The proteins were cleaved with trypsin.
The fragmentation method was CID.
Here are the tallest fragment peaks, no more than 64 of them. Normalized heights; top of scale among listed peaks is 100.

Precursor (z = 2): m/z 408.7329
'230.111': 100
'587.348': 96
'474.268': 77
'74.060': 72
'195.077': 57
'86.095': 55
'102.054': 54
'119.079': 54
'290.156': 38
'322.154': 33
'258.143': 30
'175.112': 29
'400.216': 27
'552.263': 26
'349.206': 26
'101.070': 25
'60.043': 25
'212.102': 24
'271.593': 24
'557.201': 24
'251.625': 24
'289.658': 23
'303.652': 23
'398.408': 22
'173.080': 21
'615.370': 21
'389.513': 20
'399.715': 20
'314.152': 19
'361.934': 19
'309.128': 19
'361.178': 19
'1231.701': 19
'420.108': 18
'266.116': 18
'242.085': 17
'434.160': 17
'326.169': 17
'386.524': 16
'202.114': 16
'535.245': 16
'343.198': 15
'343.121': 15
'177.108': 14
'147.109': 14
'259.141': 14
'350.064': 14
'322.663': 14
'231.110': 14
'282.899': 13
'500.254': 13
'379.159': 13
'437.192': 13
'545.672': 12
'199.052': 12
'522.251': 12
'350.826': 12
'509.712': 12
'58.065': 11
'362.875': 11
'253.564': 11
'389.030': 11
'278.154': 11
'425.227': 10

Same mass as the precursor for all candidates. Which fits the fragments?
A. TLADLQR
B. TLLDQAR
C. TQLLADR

The answer is C. Matched fragment ions of the b and y series: 0 for A, 0 for B and 5 for C.

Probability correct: 0.90
Assigned peaks:
- 74.060: a1
- 86.095: L/I immonium
- 101.070: Q immonium
- 202.114: a2
- 212.102: b2-H2O
- 230.111: b2
- 326.169: b3-NH3
- 343.198: b3
- 349.206: y6-H2O++
- 361.178: y3
- 400.216: precursor-NH3++
- 474.268: y4
- 587.348: y5